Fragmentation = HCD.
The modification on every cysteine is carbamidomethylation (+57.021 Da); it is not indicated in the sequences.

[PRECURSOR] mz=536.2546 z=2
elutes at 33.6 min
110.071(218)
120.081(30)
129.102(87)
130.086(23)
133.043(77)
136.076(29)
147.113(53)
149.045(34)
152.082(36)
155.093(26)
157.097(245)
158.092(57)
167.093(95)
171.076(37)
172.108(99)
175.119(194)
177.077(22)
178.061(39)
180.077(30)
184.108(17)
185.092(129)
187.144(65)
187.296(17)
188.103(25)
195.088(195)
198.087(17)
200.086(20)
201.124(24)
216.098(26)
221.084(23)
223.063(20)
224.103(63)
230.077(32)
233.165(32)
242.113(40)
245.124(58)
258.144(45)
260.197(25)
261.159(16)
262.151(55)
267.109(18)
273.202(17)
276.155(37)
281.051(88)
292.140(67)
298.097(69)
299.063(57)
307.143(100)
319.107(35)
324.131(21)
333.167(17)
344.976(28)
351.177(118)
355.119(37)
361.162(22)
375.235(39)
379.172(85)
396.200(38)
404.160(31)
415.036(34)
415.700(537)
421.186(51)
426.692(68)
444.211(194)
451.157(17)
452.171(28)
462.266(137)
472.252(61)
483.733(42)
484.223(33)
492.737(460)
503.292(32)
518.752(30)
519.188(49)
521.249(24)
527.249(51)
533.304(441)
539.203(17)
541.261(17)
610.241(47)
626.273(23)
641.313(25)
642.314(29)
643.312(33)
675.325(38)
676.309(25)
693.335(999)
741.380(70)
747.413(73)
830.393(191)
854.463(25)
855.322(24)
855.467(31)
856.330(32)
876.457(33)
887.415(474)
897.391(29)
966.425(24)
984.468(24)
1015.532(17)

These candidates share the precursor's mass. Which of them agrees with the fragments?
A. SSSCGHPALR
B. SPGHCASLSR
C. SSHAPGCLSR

SPGHCASLSR, labeled B. Matches among the b and y ions: 4 for A, 18 for B and 6 for C.

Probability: 99%
Identified fragments: y(1) 175.119, y(2) 262.151, y(3) 375.235, y(4) 462.266, y(5) 533.304, y(6) 693.335, y(7) 830.393, y(7)^2 415.700, y(8) 887.415, y(8)^2 444.211, y(9) 984.468, y(9)^2 492.737, b(2) 185.092, b(3) 242.113, b(4) 379.172, b(5) 539.203, b(6) 610.241, b(9) 897.391, y(1)-17 158.092, y(2)-17 245.124, y(6)-18 675.325, y(6)-17 676.309, y(9)-18^2 483.733, y(9)-17^2 484.223, b(3)-18 224.103, b(4)-18 361.162, a(2) 157.097, a(4) 351.177, p-18^2 527.249, int(GH-28) 167.093, int(GH) 195.088, int(SL) 201.124, int(PGH) 292.140, int(HC) 298.097, int(CAS) 319.107, int(GHC) 355.119, int(PGHC) 452.171, immonium H 110.071, immonium C(cam) 133.043